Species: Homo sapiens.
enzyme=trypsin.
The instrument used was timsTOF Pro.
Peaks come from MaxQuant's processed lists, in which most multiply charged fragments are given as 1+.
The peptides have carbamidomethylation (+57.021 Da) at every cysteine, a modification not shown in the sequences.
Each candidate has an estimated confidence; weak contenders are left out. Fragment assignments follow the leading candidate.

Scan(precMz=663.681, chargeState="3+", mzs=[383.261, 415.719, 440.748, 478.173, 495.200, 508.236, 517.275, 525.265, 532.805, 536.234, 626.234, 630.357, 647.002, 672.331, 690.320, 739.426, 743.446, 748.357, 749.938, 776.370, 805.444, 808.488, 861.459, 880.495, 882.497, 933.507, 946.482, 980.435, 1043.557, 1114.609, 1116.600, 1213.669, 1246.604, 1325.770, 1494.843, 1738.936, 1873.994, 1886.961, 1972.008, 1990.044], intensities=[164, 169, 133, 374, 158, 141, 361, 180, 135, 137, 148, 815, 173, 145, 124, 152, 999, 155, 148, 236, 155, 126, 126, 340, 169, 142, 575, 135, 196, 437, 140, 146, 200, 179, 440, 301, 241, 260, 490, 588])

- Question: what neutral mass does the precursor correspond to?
  It comes to 1988.021 Da, via (m/z − 1.00728) × 3.

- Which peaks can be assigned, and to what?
  - y4, 517.275
- y5 +I, 630.357
- y6 +L, 743.446
- y7 +H, 880.495
- y7++, 440.748
- y8 +Y, 1043.557
- y9 +A, 1114.609
- y10 +V, 1213.669
- y13 +PLA, 1494.843
- y14++ +D, 805.444
- b4, 495.200
- b7 +PLA, 776.370
- b9 +VA, 946.482
- b11 +YH, 1246.604
- y13-NH3++, 739.426
- b4-NH3, 478.173

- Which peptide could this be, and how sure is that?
  NHQDPLAVAYHLIIDNR
Confidence in the match: 0.99
Competing matches: none

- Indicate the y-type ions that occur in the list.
  y4, y5, y6, y7, y8, y9, y10, y13 and y14.

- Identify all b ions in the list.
  b4, b7, b9 and b11.

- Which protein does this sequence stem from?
  5'-AMP-activated protein kinase catalytic subunit alpha-1 (PRKAA1, Q13131), residues 326 to 342.

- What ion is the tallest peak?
  m/z 743.446 is identified as y6, representing the last 6 residues (LIIDNR), charge 1+.